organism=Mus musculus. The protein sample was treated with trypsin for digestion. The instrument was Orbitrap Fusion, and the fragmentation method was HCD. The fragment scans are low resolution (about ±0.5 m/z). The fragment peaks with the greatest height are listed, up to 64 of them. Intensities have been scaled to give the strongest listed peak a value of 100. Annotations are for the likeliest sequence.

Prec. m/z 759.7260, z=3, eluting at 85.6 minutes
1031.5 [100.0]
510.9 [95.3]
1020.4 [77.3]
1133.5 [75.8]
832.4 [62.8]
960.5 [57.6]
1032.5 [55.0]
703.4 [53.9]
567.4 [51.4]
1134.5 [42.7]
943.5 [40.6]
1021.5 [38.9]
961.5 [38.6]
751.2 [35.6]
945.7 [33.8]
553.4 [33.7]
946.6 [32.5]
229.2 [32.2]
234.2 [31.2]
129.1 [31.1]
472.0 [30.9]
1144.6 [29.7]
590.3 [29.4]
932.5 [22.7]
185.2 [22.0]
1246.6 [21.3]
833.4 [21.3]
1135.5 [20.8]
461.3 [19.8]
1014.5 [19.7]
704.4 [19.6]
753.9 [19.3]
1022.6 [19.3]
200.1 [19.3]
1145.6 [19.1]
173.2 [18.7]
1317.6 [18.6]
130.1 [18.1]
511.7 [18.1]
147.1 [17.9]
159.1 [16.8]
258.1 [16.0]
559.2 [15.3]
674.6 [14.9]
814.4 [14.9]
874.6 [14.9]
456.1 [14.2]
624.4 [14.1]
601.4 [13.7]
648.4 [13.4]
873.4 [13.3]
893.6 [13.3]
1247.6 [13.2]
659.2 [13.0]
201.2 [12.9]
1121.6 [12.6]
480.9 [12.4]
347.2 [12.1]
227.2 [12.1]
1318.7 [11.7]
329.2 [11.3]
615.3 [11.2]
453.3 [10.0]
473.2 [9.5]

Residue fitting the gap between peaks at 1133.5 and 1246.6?
Subtraction gives 113.1, which matches the residue mass of leucine or isoleucine (L/I) (113.1).

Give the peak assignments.
y1 (147.1), y2 (234.2), y3 (347.2), y4 (461.3), y5 (590.3), y6 (703.4), y7 (832.4), y8 (960.5), y8^2 (480.9), y9 (1031.5), y10 (1144.6), y13^2 (751.2), y15^2 (873.4), b6 (648.4), b8^2 (453.3), b9 (1020.4), b9^2 (510.9), b10 (1133.5), b10^2 (567.4), b11 (1246.6), b12 (1317.6), b12^2 (659.2), y1-H2O (129.1), y3-H2O (329.2), y7-H2O (814.4), y8-NH3 (943.5), y9-NH3 (1014.5), b11-NH3^2 or b11-H2O^2 (615.3), prec-H2O^3 (753.9), y6 13C (704.4), y7 13C (833.4), y8 13C (961.5), b9 13C (1021.5), y9 13C (1032.5), b10 13C (1134.5), y10 13C (1145.6), b11 13C (1247.6), b12 13C (1318.7)

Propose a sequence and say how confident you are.
FGVKTDQEDLLAQELENLSK
Estimated confidence: almost certain, 99%
Other contenders: none found

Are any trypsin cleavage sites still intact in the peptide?
The count is 1, after K4.